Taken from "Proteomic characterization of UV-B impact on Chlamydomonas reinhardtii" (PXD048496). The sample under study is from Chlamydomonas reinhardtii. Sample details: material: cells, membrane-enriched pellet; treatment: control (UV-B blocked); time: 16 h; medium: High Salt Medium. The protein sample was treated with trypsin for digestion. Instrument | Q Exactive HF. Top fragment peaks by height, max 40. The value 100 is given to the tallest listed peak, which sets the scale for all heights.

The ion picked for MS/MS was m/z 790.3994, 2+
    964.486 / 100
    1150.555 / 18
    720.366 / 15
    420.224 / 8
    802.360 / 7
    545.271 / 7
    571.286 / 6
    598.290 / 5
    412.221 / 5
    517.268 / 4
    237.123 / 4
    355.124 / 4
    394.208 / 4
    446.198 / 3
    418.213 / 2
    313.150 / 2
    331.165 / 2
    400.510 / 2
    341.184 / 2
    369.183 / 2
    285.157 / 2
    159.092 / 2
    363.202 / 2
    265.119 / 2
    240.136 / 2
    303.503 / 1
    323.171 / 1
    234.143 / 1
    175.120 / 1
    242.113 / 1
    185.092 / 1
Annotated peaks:
ion	m/z
y2 +SK	234.143
y3 +W	420.224
y7	720.366
y9 +PF	964.486
y10 +W	1150.555
b3-H2O	240.136
b4-H2O	341.184
b5-H2O	412.221
b6-H2O	598.290
internal PFGSG	446.198
internal PFGSGV	545.271
W immonium	159.092
Leading candidate: VGTTAWPFGSGVWSK [very likely]
Intensity explained: 77%
Bond coverage: 5 of 14
Organism: Chlamydomonas reinhardtii
Stretches of unproven order: V1-A5, P7-F8, G9-V12, S14-K15